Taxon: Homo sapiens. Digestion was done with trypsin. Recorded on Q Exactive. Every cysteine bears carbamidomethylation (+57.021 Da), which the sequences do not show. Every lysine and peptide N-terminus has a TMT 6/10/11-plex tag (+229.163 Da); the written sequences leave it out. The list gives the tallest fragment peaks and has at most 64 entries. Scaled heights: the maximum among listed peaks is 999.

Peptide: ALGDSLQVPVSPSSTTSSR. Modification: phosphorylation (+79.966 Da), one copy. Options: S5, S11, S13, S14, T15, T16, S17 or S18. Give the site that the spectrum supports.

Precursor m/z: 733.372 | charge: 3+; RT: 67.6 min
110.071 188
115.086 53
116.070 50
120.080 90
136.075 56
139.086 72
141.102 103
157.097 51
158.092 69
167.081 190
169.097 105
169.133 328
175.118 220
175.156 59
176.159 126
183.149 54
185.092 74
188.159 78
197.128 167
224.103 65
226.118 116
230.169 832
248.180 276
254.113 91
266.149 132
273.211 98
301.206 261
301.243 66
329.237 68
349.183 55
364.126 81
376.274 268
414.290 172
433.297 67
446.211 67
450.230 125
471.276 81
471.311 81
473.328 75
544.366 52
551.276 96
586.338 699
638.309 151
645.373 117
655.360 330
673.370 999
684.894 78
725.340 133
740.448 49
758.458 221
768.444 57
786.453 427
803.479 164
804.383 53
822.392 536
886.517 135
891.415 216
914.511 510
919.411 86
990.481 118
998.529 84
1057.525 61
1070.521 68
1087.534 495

The site is S11, and the peptide is written ALGDSLQVPVS[Phospho]PSSTTSSR. Checked against y7 at 725.340 and y8 at 822.392: S11 fits, no fit for S13. Take y6 at 638.309, y7 at 725.340 and y8 at 822.392: this evidence fits S11 and not S14. y6 at 638.309, y7 at 725.340 and y8 at 822.392 will fit S11 but will not fit T15.

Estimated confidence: 99%
Annotation: 673.370 (b5), 230.169 (cleaved tag), 586.338 (b4), 822.392 (y8), 914.511 (b7), 1087.534 (y11-H3PO4), 786.453 (b6), 655.360 (b5-H2O), 169.133 (internal VP-CO), 301.206 (b1), 758.458 (a6), 175.118 (y1), 891.415 (y9-H3PO4), 167.081 (internal PS-H2O), 414.290 (b2), 197.128 (internal VP), 638.309 (y6), 886.517 (a7), 725.340 (y7), 450.230 (y4), 990.481 (y10-H3PO4), 645.373 (a5), 273.211 (a1), 551.276 (y5), 471.311 (b3), 364.126 (internal PVS[Phospho]), 185.092 (internal PS), 158.092 (y1-NH3), 446.211 (y9-H3PO4(2+)), 768.444 (b6-H2O), 349.183 (y3), 804.383 (y8-H2O), 157.097 (internal PS-CO)